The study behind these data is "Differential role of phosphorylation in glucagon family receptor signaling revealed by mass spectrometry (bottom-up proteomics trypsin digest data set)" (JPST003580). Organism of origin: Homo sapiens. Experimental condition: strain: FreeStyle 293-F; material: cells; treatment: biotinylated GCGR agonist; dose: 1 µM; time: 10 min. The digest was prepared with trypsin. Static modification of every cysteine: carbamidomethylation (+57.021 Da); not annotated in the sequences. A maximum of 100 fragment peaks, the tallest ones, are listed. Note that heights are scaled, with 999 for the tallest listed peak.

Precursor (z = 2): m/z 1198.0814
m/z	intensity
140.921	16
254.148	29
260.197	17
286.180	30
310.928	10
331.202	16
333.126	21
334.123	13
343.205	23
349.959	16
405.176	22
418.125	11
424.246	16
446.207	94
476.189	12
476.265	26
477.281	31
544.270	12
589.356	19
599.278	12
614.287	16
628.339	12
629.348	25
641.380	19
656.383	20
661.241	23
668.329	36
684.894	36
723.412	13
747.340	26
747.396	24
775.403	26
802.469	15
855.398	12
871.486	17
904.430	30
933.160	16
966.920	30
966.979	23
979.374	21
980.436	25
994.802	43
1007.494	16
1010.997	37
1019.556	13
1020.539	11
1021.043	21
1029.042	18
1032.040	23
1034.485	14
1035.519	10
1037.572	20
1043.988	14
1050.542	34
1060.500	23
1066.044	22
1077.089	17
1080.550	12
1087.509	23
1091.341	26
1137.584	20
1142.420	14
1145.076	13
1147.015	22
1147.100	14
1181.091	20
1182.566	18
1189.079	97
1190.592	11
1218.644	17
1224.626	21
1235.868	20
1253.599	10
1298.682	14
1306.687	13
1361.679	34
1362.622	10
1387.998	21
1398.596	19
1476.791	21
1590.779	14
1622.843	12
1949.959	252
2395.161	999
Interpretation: MSNIPACFLGSAQSENVLTDIK
Probability correct: 90%
Elemental formula: C102H167N27O35S2 | Calculated mass: 2394.1559 Da | Precursor mass error: -3.2 ppm | Intensity explained: 55% | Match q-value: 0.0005 | Protein match: Bifunctional 3'-5' exonuclease/ATP-dependent helicase WRN (WRN, Q14191) | Observed mass: 2394.148 Da | Residues the ladder does not order: M1-N3, P5-A6, C7-L9, G10-E15, N16-V17, T19-D20, I21-K22
Peak identities: y2 at 260.20; y4 at 476.27; y5 at 589.36; y7 at 802.47; y13 at 1361.68; y18 at 1949.96; y19++ at 1032.04; b3 at 333.13; b4 at 446.21; b6 at 614.29; b9 at 1034.49; y18-NH3++ at 966.98; y20-NH3++ at 1080.55; prec-H2O++ at 1189.08; prec at 2395.16